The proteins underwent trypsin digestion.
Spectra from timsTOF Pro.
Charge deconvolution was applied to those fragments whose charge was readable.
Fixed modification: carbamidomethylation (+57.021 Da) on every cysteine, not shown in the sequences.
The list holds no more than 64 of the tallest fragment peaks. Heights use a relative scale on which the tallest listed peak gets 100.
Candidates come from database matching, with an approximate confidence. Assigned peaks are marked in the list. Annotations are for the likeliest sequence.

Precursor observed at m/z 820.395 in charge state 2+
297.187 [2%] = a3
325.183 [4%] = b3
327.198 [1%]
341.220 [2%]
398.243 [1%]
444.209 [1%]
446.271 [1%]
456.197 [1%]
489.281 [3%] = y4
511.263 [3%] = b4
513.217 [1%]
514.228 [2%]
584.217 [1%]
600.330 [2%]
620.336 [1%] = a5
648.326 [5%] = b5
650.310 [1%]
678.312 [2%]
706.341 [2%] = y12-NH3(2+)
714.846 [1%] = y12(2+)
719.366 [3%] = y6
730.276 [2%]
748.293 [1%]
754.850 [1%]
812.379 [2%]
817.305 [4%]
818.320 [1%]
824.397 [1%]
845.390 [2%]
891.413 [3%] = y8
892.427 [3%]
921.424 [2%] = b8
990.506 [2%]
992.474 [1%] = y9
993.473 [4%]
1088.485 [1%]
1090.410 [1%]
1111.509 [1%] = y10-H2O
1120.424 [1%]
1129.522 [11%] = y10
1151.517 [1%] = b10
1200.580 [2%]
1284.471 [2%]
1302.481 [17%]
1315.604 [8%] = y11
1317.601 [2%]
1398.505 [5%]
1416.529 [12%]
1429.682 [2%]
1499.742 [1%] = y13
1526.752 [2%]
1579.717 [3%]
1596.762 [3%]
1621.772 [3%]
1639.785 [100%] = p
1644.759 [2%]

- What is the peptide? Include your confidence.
  (+26.02)-NALWHTGDTESQVR, fairly high

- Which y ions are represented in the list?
  y4, y6, y8, y9, y10, y11, y12 and y13.

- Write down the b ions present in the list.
  b3, b4, b5, b8 and b10.